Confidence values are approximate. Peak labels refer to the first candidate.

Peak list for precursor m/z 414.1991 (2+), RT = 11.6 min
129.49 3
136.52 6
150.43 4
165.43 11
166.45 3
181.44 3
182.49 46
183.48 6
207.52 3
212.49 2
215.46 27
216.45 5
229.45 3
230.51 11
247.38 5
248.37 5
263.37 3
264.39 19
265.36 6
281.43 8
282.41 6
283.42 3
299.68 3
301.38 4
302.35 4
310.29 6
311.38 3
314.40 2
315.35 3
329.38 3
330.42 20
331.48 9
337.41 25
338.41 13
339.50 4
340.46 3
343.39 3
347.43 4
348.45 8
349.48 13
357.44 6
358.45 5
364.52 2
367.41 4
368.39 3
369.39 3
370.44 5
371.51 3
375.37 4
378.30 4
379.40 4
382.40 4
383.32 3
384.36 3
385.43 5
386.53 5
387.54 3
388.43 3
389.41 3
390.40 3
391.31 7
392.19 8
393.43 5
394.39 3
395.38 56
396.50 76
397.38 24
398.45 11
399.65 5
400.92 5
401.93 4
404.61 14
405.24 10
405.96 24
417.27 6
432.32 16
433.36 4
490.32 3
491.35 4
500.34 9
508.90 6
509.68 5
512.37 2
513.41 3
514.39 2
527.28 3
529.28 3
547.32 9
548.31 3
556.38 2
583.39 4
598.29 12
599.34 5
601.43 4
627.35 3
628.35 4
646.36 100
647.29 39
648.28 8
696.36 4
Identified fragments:
* 646.36 = b6
* 647.29 = b6 isotope
* 432.32 = b4
* 598.29 = y5
* 405.24 = precursor-H2O 2+
* 547.32 = b5
* 599.34 = y5 isotope
* 628.35 = b6-H2O
* 433.36 = b4 isotope
* 529.28 = b5-H2O
* 527.28 = y4
* 548.31 = b5 isotope
Candidates:
  TKAMDVY: 98%
Calculated mass: 826.3895 Da; Error: -7.1 ppm; Share of listed intensity explained: 23%; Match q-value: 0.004; Source protein: Stress-induced-phosphoprotein 1 (STIP1, P31948); Order not fixed by the main ion series: T1-K2

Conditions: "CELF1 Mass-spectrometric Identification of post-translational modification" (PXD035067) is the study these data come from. organism=Homo sapiens. Recorded for this sample: strain: MCF-10A; material: cells, GFP-CELF1 immunoprecipitate gel band; genotype: overexpression of GFP-tagged wild-type CELF1; extract: chymotrypsin digest. Proteolysis: chymotrypsin. Tandem mass spectra were obtained on Orbitrap Fusion Lumos by means of CID fragmentation. Fragment masses are of low resolution, good to about 0.5 m/z.